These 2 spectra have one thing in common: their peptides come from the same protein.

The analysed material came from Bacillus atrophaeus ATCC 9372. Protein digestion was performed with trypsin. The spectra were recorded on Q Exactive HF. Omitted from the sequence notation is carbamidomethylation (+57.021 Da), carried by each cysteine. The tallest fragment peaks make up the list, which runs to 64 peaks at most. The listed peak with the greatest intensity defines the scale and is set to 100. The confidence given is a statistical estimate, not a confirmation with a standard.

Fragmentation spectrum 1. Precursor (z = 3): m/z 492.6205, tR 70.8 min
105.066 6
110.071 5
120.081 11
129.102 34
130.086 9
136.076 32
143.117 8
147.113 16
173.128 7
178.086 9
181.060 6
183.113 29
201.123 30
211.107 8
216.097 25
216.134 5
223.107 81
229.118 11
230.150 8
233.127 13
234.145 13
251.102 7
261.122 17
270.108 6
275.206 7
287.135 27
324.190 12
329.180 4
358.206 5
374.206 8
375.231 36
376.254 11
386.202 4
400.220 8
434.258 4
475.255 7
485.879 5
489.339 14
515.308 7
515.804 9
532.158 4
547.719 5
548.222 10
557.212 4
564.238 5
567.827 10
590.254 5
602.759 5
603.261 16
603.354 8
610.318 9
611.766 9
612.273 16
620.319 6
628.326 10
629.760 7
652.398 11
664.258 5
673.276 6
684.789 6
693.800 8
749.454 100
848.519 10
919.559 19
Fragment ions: 129.102 y(1)-H2O, 130.086 y(1)-NH3, 136.076 imm. Y, 147.113 y(1), 201.123 a(2), 211.107 b(2)-H2O, 216.097 internal SQ, 229.118 b(2), 230.150 internal TK, 233.127 internal PY-CO, 261.122 internal PY, 275.206 y(2), 287.135 internal SQA, 324.190 b(3)-H2O, 329.180 internal LSQ, 374.206 internal PYI, 375.231 y(6)²⁺, 376.254 y(3), 386.202 internal SQAV, 400.220 internal LSQA, 475.255 internal PYIT, 489.339 y(4), 515.308 y(9)-H2O²⁺, 515.804 y(9)-NH3²⁺, 567.827 y(10)²⁺, 610.318 b(6)-H2O, 628.326 b(6), 652.398 y(5), 749.454 y(6), 848.519 y(7), 919.559 y(8)
Assignment: EVLSQAVPYITKK
ID confidence: firm, 99%

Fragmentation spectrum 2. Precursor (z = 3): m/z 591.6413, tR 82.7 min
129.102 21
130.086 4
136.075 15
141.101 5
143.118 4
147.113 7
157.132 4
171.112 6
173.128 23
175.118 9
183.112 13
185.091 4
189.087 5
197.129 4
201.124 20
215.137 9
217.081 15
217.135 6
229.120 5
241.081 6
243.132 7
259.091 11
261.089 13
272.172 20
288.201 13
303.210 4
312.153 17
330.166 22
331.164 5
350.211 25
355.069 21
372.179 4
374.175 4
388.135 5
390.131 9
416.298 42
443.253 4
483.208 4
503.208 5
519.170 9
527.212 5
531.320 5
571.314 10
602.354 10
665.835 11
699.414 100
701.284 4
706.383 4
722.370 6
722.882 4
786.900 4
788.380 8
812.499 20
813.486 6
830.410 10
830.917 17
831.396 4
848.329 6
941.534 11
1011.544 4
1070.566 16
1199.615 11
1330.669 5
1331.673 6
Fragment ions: 129.102 y(1)-H2O, 130.086 y(1)-NH3, 147.113 y(1), 173.128 a(2), 183.112 b(2)-H2O, 189.087 internal SE-CO, 201.124 b(2), 215.137 internal EI-CO, 217.081 internal SE, 229.120 internal DI, 241.081 internal EE-H2O, 243.132 internal EI, 259.091 internal EE, 261.089 internal ME, 303.210 y(2), 312.153 b(3)-H2O, 330.166 b(3), 350.211 y(6)²⁺, 372.179 internal EEL, 374.175 internal EIM, 388.135 internal EEE, 390.131 internal MEE, 416.298 y(3), 443.253 b(4), 531.320 y(4), 602.354 y(5), 665.835 y(11)²⁺, 699.414 y(6), 722.370 y(12)²⁺, 786.900 y(13)²⁺, 812.499 y(7), 830.410 y(14)²⁺, 830.917 y(14)²⁺+i, 941.534 y(8), 1070.566 y(9), 1199.615 y(10), 1330.669 y(11), 1331.673 y(11)+i
Assignment: ISEIMEEELPADIRK
ID confidence: firm, 99%

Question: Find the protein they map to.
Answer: Glycerol-3-phosphate dehydrogenase [NAD(P)+] (gpsA, A0ABM5LY45).

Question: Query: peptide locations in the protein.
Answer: EVLSQAVPYITKK (86-98), ISEIMEEELPADIRK (116-130).

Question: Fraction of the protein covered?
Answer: 28 of 345 residues; coverage 8%.